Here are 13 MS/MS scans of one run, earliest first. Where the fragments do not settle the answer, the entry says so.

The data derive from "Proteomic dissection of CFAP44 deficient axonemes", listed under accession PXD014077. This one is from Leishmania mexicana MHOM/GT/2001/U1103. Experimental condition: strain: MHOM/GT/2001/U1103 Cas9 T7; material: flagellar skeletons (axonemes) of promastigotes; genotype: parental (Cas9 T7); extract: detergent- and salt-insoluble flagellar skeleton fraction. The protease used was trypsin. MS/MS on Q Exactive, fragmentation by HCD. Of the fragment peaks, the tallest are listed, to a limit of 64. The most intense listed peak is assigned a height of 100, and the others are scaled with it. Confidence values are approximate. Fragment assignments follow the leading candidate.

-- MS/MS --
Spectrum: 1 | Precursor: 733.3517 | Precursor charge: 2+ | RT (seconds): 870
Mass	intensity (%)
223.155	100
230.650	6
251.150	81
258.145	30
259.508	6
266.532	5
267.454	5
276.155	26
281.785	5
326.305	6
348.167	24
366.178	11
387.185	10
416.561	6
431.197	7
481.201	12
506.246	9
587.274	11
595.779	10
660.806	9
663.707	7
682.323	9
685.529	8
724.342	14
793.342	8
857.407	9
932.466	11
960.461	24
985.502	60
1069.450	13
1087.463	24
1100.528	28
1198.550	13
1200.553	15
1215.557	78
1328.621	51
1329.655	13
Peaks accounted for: 276.155 [y2] | 506.246 [y4] | 985.502 [y8] | 1100.528 [y9] | 1215.557 [y10] | 1328.621 [y11] | 251.150 [b2] | 366.178 [b3] | 481.201 [b4] | 724.342 [b6] | 431.197 [b7^2+] | 960.461 [b8] | 595.779 [b10^2+] | 258.145 [y2-H2O] | 387.185 [y3-H2O] | 1198.550 [y10-NH3] | 348.167 [b3-H2O] | 587.274 [b10-NH3^2+] | 223.155 [a2] | 932.466 [a8]
Leading candidate: HLDDSRHVTEEK [probable, 90%]
Molecular formula: C60H96N20O23; Precursor mass error: -4.7 ppm; Share of listed intensity explained: 80%; Bond coverage: 8 of 11; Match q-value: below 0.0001; Protein: Uncharacterized protein (LMXM_22_0730, E9AVQ7); Order not fixed by the main ion series: S5-R6, T9-E10, E11-K12

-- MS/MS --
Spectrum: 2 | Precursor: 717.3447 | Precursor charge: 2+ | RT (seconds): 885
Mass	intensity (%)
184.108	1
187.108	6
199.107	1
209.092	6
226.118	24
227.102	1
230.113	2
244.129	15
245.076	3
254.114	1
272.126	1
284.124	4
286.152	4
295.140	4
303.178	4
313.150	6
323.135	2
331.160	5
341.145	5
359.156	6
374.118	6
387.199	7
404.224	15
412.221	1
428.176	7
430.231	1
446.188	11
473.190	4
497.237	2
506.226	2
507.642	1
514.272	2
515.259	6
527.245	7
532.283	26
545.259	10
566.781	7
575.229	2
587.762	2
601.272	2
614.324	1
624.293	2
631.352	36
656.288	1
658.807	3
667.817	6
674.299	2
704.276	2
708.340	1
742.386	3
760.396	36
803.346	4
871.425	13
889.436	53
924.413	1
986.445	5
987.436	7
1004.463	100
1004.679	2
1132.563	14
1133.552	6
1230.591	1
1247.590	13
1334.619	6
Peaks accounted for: 303.178 [y2] | 404.224 [y3] | 532.283 [y4] | 631.352 [y5] | 760.396 [y6] | 889.436 [y7] | 1004.463 [y8] | 1132.563 [y9] | 566.781 [y9^2+] | 1247.590 [y10] | 624.293 [y10^2+] | 1334.619 [y11] | 667.817 [y11^2+] | 187.108 [b2] | 430.231 [b4] | 545.259 [b5] | 674.299 [b6] | 803.346 [b7] | 286.152 [y2-NH3] | 387.199 [y3-NH3] | 514.272 [y4-H2O] | 515.259 [y4-NH3] | 614.324 [y5-NH3] | 742.386 [y6-H2O] | 871.425 [y7-H2O] | 986.445 [y8-H2O] | 987.436 [y8-NH3] | 658.807 [y11-H2O^2+] | 284.124 [b3-H2O] | 412.221 [b4-H2O] | 527.245 [b5-H2O] | 656.288 [b6-H2O] | 708.340 [prec-H2O^2+] | 230.113 [int QT] | 244.129 [int DK] | 245.076 [int DE] | 313.150 [int SDK-H2O] | 331.160 [int SDK] | 359.156 [int DKD] | 374.118 [int DEE] | 446.188 [int SDKD] | 473.190 [int DEEV]
Leading candidate: VSDKDEEVQTQR [secure, 99%]
Molecular formula: C57H96N18O25; Precursor mass error: -3.2 ppm; Share of listed intensity explained: 86%; Bond coverage: 10 of 11; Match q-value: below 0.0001; Protein: Coiled-coil domain-containing protein 39 (LMXM_30_0230, E9B1H3); Order not fixed by the main ion series: Q11-R12

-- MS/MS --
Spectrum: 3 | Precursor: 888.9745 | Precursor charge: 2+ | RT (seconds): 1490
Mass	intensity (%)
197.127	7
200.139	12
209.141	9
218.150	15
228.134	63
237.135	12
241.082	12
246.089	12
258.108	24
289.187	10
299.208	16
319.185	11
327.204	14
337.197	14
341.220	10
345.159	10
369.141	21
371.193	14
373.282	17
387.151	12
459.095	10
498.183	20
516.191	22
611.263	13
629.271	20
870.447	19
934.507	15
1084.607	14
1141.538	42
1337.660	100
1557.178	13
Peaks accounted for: 1141.538 [y11] | 1337.660 [y13] | 228.134 [b3] | 327.204 [b4] | 200.139 [a3] | 299.208 [a4] | 341.220 [int AGVL]
Leading candidate: VAGVLPVASSSTHHASTR [uncertain, 60%] / other [uncertain, 40%]

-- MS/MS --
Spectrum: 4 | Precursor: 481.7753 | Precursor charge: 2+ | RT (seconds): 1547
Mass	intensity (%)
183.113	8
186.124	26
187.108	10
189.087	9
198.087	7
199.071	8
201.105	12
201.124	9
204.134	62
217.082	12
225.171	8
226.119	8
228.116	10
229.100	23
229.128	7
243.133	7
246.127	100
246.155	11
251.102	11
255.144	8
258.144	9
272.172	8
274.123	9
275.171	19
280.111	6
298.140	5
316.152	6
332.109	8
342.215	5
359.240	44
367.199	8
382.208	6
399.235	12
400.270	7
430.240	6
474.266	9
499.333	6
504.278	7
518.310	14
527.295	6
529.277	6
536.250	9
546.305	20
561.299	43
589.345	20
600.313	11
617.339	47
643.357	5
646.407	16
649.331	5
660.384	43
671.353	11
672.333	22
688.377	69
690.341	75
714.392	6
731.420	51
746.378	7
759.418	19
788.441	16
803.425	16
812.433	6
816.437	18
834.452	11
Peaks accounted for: 204.134 [y2] | 275.171 [y3] | 399.235 [b3] | 546.305 [b4] | 617.339 [b5] | 688.377 [b6] | 759.418 [b7] | 816.437 [b8] | 186.124 [y2-H2O] | 187.108 [y2-NH3] | 258.144 [y3-NH3] | 382.208 [b3-NH3] | 529.277 [b4-NH3] | 600.313 [b5-NH3] | 671.353 [b6-NH3] | 518.310 [a4] | 589.345 [a5] | 660.384 [a6] | 731.420 [a7] | 788.441 [a8]
Leading candidate: RLEFAAAGK [secure, 99%]
Molecular formula: C43H71N13O12; Precursor mass error: +1.6 ppm; Share of listed intensity explained: 44%; Bond coverage: 6 of 8; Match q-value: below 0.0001; Protein: MORN repeat-containing protein 3 (LMXM_31_0420, E9B2G3); Order not fixed by the main ion series: R1-E3

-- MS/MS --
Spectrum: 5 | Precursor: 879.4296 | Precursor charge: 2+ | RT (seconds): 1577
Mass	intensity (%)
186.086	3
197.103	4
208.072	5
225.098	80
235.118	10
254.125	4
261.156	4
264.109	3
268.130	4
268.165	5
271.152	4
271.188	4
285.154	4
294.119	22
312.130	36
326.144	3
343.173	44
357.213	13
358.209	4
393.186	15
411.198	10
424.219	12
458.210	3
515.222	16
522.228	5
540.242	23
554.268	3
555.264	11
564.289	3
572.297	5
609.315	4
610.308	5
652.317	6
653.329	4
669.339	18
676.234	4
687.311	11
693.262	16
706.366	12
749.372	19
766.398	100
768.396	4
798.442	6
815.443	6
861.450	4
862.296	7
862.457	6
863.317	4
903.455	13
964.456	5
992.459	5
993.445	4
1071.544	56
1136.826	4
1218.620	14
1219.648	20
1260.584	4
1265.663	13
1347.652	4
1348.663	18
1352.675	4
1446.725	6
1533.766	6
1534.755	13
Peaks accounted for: 572.297 [y4] | 669.339 [y5] | 766.398 [y6] | 903.455 [y7] | 1071.544 [y9] | 1218.620 [y10] | 1347.652 [y11] | 1446.725 [y12] | 1533.766 [y13] | 225.098 [b2] | 312.130 [b3] | 411.198 [b4] | 540.242 [b5] | 687.311 [b6] | 992.459 [b9] | 458.210 [y3-NH3] | 555.264 [y4-NH3] | 652.317 [y5-NH3] | 749.372 [y6-NH3] | 294.119 [b3-H2O] | 393.186 [b4-H2O] | 522.228 [b5-H2O] | 197.103 [a2] | 235.118 [int HP]
Leading candidate: SHSVEFPAHPPPHYR [secure, 99%]
Molecular formula: C81H112N24O21; Precursor mass error: +0.7 ppm; Share of listed intensity explained: 61%; Bond coverage: 9 of 14; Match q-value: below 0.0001; Protein: Soluble NSF attachment protein, SNAP family protein (LMXM_02_0310, E9AJJ4); Order not fixed by the main ion series: S1-H2, P7-A8, P12-R15

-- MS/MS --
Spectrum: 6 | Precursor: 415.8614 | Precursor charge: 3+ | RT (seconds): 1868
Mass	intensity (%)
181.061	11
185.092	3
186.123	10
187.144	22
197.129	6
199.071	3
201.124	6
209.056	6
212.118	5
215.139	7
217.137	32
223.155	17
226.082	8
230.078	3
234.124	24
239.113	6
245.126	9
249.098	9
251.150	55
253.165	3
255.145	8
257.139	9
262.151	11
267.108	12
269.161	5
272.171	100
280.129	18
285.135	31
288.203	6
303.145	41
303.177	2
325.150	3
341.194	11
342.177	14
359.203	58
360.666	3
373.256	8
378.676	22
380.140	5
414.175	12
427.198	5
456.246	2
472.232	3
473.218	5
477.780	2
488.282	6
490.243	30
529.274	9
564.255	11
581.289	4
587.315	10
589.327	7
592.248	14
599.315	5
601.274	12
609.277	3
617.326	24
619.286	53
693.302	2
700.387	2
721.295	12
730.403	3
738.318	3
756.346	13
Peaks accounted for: 262.151 [y2] | 359.203 [y3] | 490.243 [y4] | 619.286 [y5] | 245.126 [y2-NH3] | 341.194 [y3-H2O] | 342.177 [y3-NH3] | 472.232 [y4-H2O] | 473.218 [y4-NH3] | 601.274 [y5-H2O] | 226.082 [b2-H2O] | 325.150 [b3-H2O] | 609.277 [b5-H2O] | 738.318 [b6-H2O] | 414.175 [int FHE]
Leading candidate: ENVFHEMPSR [probable, 90%]
Molecular formula: C53H80N16O17S; Precursor mass error: +1.3 ppm; Share of listed intensity explained: 27%; Bond coverage: 4 of 9; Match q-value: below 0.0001; Protein: Cytoplasmic dynein 2 heavy chain 1 (LMXM_33_4160, E9B5L1); Order not fixed by the main ion series: E1-H5, S9-R10

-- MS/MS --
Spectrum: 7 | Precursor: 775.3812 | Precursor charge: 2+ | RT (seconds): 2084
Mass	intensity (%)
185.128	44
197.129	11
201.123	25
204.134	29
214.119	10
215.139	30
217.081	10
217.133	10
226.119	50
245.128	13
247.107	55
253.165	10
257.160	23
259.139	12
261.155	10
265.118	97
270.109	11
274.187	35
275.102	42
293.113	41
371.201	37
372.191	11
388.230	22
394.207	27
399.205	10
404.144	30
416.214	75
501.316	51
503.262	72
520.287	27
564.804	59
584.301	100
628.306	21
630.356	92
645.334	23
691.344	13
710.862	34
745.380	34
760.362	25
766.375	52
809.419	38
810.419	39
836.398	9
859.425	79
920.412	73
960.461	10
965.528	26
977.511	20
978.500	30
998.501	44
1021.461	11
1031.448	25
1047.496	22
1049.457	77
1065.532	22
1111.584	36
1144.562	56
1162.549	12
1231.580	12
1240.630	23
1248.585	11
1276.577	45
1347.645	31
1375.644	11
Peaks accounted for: 274.187 [y2] | 388.230 [y3] | 501.316 [y4] | 630.356 [y5] | 745.380 [y6] | 859.425 [y7] | 564.804 [y9^2+] | 710.862 [y11^2+] | 293.113 [b2] | 691.344 [b5] | 920.412 [b7] | 1049.457 [b8] | 1162.549 [b9] | 1276.577 [b10] | 1375.644 [b11] | 257.160 [y2-NH3] | 371.201 [y3-NH3] | 998.501 [y8-NH3] | 1111.584 [y9-NH3] | 1240.630 [y10-NH3] | 275.102 [b2-H2O] | 404.144 [b3-H2O] | 1031.448 [b8-H2O] | 265.118 [a2] | 1021.461 [a8] | 1248.585 [a10] | 1347.645 [a11] | 766.375 [prec-H2O^2+] | 214.119 [int NV]
Leading candidate: EYELRNDEINVR [secure, 99%]
Molecular formula: C65H104N20O24; Precursor mass error: -3.5 ppm; Share of listed intensity explained: 54%; Bond coverage: 10 of 11; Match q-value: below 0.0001; Protein: PDZ domain-containing protein (LMXM_12_1120, E9AP12); Order not fixed by the main ion series: L4-R5

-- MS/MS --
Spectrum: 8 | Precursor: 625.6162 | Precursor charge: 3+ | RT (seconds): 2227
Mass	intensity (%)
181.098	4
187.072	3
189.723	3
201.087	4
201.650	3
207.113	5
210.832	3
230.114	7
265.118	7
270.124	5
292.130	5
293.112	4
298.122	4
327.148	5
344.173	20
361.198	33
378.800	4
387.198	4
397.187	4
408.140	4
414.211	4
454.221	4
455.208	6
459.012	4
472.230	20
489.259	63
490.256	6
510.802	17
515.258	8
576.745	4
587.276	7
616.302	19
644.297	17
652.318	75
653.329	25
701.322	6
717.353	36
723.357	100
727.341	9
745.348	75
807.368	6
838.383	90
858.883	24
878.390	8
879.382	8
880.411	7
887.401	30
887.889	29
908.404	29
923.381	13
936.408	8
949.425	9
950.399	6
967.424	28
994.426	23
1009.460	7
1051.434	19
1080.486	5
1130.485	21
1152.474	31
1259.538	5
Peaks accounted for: 361.198 [y2] | 489.259 [y3] | 652.318 [y4] | 723.357 [y5] | 838.383 [y6] | 967.424 [y7] | 1130.485 [y8] | 1259.538 [y9] | 858.883 [y13^2+] | 887.401 [y14^2+] | 230.114 [b3] | 515.258 [b5] | 616.302 [b6] | 745.348 [b7] | 908.404 [b8] | 1152.474 [b10] | 576.745 [b10^2+] | 344.173 [y2-NH3] | 472.230 [y3-NH3] | 949.425 [y7-H2O] | 950.399 [y7-NH3] | 878.390 [y14-H2O^2+] | 727.341 [b7-H2O] | 717.353 [a7] | 880.411 [a8] | 187.072 [int DA] | 201.087 [int AE] | 265.118 [int EY-CO] | 292.130 [int YQ] | 293.112 [int EY] | 387.198 [int ERT] | 408.140 [int YED] | 414.211 [int GAER]
Leading candidate: TGAERTEYEDAYQWR [secure, 99%]
Molecular formula: C81H115N23O29; Precursor mass error: +2.0 ppm; Share of listed intensity explained: 76%; Bond coverage: 12 of 14; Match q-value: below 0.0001; Protein: Microtubule-associated protein (LMXM_05_0380, E9AKE4); Order not fixed by the main ion series: E4-R5, W14-R15

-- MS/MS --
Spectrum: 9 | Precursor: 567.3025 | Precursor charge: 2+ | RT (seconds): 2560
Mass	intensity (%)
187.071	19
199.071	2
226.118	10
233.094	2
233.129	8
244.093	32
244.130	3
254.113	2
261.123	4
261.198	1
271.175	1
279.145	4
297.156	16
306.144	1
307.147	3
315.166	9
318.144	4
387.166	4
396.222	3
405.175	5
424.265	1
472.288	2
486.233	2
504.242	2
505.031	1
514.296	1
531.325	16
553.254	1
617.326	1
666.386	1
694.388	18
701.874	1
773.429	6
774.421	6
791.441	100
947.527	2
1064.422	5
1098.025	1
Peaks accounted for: 531.325 [y5] | 694.388 [y6] | 791.441 [y7] | 396.222 [y7^2+] | 947.527 [y9] | 187.071 [b2] | 244.093 [b3] | 271.175 [y2-NH3] | 514.296 [y5-NH3] | 773.429 [y7-H2O] | 774.421 [y7-NH3] | 226.118 [int GSV-H2O] | 233.129 [int PY-CO] | 244.130 [int GSV] | 261.123 [int PY] | 318.144 [int PYG] | 405.175 [int PYGS] | 504.242 [int PYGSV] | 617.326 [int PYGSVL]
Leading candidate: ADGVPYGSVLR [secure, 99%]
Molecular formula: C50H80N14O16; Precursor mass error: +2.4 ppm; Share of listed intensity explained: 80%; Bond coverage: 5 of 10; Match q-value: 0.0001; Order not fixed by the main ion series: A1-D2, G7-R11

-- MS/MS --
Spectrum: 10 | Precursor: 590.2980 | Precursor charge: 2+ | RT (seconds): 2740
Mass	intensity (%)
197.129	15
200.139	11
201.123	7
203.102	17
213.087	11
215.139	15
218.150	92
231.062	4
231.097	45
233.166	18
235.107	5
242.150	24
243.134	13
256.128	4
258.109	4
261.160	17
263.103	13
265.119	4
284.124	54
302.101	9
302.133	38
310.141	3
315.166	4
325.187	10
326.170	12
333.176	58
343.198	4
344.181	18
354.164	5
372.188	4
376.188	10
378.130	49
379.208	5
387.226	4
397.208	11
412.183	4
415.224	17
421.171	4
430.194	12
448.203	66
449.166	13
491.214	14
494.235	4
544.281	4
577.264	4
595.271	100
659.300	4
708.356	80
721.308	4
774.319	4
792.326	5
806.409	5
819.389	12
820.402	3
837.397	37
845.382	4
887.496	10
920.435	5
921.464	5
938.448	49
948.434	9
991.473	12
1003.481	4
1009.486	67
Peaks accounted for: 218.150 [y2] | 333.176 [y3] | 448.203 [y4] | 595.271 [y5] | 708.356 [y6] | 837.397 [y7] | 938.448 [y8] | 1009.486 [y9] | 242.150 [b3] | 343.198 [b4] | 200.139 [y2-H2O] | 201.123 [y2-NH3] | 315.166 [y3-H2O] | 430.194 [y4-H2O] | 577.264 [y5-H2O] | 819.389 [y7-H2O] | 920.435 [y8-H2O] | 991.473 [y9-H2O] | 325.187 [b4-H2O] | 203.102 [int TE-CO] | 213.087 [int TE-H2O] | 215.139 [int EL-CO] | 231.062 [int DD] | 231.097 [int TE] | 233.166 [int LF-CO] | 235.107 [int FD-CO] | 243.134 [int EL] | 261.160 [int LF] | 263.103 [int FD] | 284.124 [int ATE-H2O] | 302.101 [int DDA] | 302.133 [int ATE] | 326.170 [int TEL-H2O] | 344.181 [int TEL] | 376.188 [int LFD] | 378.130 [int FDD] | 449.166 [int FDDA] | 491.214 [int LFDD]
Leading candidate: AVATELFDDAK [secure, 99%]
Molecular formula: C52H82N12O19; Precursor mass error: -0.4 ppm; Share of listed intensity explained: 87%; Bond coverage: 8 of 10; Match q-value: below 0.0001; Protein: ATP-dependent Clp protease subunit, heat shock protein 100 (HSP100) (LMXM_08_29_1270, E9ALU6); Order not fixed by the main ion series: A1-V2, A10-K11

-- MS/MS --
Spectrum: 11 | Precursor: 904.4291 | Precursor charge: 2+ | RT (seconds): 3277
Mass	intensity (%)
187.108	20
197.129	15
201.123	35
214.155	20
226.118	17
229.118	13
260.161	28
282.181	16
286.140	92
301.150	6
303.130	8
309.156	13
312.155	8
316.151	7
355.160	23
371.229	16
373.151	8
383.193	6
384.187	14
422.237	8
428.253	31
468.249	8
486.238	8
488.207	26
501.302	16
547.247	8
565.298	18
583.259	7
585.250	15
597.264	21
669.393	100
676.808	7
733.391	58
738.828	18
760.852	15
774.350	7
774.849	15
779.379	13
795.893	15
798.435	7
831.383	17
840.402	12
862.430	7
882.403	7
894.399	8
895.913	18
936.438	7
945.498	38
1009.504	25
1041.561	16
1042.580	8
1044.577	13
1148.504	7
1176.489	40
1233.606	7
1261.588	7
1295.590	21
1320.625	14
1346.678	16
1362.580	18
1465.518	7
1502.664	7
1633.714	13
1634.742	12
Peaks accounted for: 547.247 [y4] | 936.438 [y7] | 187.108 [b2] | 316.151 [b3] | 1261.588 [b11] | 1633.714 [b14] | 1233.606 [a11] | 895.913 [prec-NH3^2+]
Leading candidate: SVEEAAREFLEEQDR [probable, 90%]
Molecular formula: C75H118N22O30; Precursor mass error: +2.9 ppm; Share of listed intensity explained: 8%; Bond coverage: 5 of 14; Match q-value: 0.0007; Protein: DNA topoisomerase I (LMXM_33_3440, E9B5D3); Order not fixed by the main ion series: S1-V2, E4-E8, F9-E11, E12-D14

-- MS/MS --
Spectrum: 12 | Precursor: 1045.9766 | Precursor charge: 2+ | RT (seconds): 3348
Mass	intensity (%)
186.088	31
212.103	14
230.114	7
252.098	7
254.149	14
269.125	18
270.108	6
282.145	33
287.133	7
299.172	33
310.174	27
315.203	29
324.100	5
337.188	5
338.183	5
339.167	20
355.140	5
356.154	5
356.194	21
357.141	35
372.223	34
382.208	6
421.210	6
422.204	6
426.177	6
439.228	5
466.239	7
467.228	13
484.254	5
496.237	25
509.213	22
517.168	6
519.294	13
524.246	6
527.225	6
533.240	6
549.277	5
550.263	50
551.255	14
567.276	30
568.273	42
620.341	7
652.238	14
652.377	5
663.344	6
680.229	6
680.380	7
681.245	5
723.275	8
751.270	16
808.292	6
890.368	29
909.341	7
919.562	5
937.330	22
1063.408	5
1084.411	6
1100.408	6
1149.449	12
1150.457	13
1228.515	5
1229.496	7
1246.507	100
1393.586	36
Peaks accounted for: 310.174 [y2] | 496.237 [y4] | 567.276 [y5] | 890.368 [y7] | 1149.449 [y10] | 1246.507 [y11] | 1393.586 [y12] | 186.088 [b2] | 299.172 [b3] | 356.194 [b4] | 484.254 [b5] | 421.210 [y3-H2O] | 549.277 [y5-H2O] | 1228.515 [y11-H2O] | 1229.496 [y11-NH3] | 282.145 [b3-NH3] | 338.183 [b4-H2O] | 339.167 [b4-NH3] | 466.239 [b5-H2O] | 467.228 [b5-NH3] | 568.273 [b6-NH3] | 680.380 [b7-H2O] | 212.103 [int QT-H2O] | 230.114 [int QT] | 269.125 [int GQT-H2O] | 287.133 [int GQT] | 324.100 [int C[+57.0215]Y] | 357.141 [int PSGD] | 517.168 [int PSGDC[+57.0215]] | 1150.457 [y10 isotope]
Leading candidate: QGLGQTLFPSGDC[+57.0215]YAGEYK [secure, 99%]
Molecular formula: C92H135N23O31S; Precursor mass error: -1.4 ppm; Share of listed intensity explained: 62%; Bond coverage: 11 of 18; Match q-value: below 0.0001; Protein: Phosphatidylinositol 4-phosphate 5-kinase (LMXM_05_1080, E9AKL5); Order not fixed by the main ion series: Q1-G2, T6-L7, S10-D12, C13-Y14, G16-E17, Y18-K19

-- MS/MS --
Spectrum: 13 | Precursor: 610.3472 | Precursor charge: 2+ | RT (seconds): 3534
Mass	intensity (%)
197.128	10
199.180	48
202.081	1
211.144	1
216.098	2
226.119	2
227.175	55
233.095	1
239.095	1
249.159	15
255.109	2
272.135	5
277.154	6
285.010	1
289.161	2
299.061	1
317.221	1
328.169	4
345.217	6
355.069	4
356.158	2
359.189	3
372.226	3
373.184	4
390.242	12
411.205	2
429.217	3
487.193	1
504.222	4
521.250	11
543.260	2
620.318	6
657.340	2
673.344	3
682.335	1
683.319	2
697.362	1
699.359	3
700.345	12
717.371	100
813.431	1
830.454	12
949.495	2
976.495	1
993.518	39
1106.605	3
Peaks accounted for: 289.161 [y2] | 521.250 [y4] | 620.318 [y5] | 717.371 [y6] | 359.189 [y6^2+] | 830.454 [y7] | 993.518 [y8] | 1106.605 [y9] | 227.175 [b2] | 390.242 [b3] | 272.135 [y2-NH3] | 373.184 [y3-NH3] | 504.222 [y4-NH3] | 699.359 [y6-H2O] | 700.345 [y6-NH3] | 813.431 [y7-NH3] | 976.495 [y8-NH3] | 372.226 [b3-H2O] | 199.180 [a2] | 197.128 [int PV] | 211.144 [int IP] | 216.098 [int TN] | 233.095 [int MT] | 249.159 [int IY-CO] | 277.154 [int IY] | 328.169 [int PVM] | 429.217 [int PVMT] | 543.260 [int PVMTN]
Leading candidate: IIYIPVMTNR [secure, 99%]
Molecular formula: C56H94N14O14S; Precursor mass error: +0.3 ppm; Share of listed intensity explained: 91%; Bond coverage: 7 of 9; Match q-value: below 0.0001; Protein: ATP synthase F1 subunit gamma protein (LMXM_21_1770, E9AVH3); Order not fixed by the main ion series: M7-T8, N9-R10